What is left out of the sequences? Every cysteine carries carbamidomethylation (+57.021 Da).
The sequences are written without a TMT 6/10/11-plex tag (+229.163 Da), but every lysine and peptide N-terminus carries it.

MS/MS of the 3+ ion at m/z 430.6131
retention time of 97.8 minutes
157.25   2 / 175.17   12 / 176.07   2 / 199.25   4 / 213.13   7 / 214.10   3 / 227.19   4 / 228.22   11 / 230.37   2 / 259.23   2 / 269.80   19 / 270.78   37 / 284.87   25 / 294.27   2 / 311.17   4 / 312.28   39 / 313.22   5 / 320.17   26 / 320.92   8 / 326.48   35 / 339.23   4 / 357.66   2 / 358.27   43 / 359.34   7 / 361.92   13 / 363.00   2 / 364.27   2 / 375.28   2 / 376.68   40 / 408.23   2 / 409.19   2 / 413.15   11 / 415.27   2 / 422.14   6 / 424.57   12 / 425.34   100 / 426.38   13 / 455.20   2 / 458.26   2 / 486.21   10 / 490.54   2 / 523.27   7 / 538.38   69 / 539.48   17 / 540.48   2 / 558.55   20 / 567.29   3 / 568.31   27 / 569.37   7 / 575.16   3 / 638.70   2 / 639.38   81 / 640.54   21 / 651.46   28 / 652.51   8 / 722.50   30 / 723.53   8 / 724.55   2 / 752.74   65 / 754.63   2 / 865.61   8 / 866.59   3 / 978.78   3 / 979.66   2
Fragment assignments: [(175.17, "y1"), (213.13, "y3 2+"), (228.22, "b2 2+"), (269.80, "y4 2+"), (284.87, "b3 2+"), (294.27, "y2-H2O"), (312.28, "y2"), (320.17, "b4 2+"), (326.48, "y5 2+"), (358.27, "b1"), (359.34, "b1 M+1"), (361.92, "y6 2+"), (376.68, "b5 2+"), (408.23, "y3-NH3"), (425.34, "y3"), (426.38, "y3 M+1"), (455.20, "b2"), (538.38, "y4"), (539.48, "y4 M+1"), (558.55, "b8 2+"), (568.31, "b3"), (569.37, "b3 M+1"), (639.38, "b4"), (640.54, "b4 M+1"), (651.46, "y5"), (652.51, "y5 M+1"), (722.50, "y6"), (723.53, "y6 M+1"), (865.61, "b6"), (866.59, "b6 M+1"), (978.78, "b7"), (979.66, "b7 M+1")]
Possible sequences: {"QPLALLLHR": "99%"}
Modifications: only the fixed ones
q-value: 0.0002
Neutral mass: 1288.817 Da

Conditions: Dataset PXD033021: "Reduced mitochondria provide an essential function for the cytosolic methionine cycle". Organism: Paratrimastix pyriformis. Experimental condition: material: cells; tmt channels: differential centrifugation subcellular fractions (LOPIT). Proteolysis: trypsin. The instrument was Orbitrap Fusion, and the fragmentation method was CID. Fragment masses are of low resolution, good to about 0.5 m/z.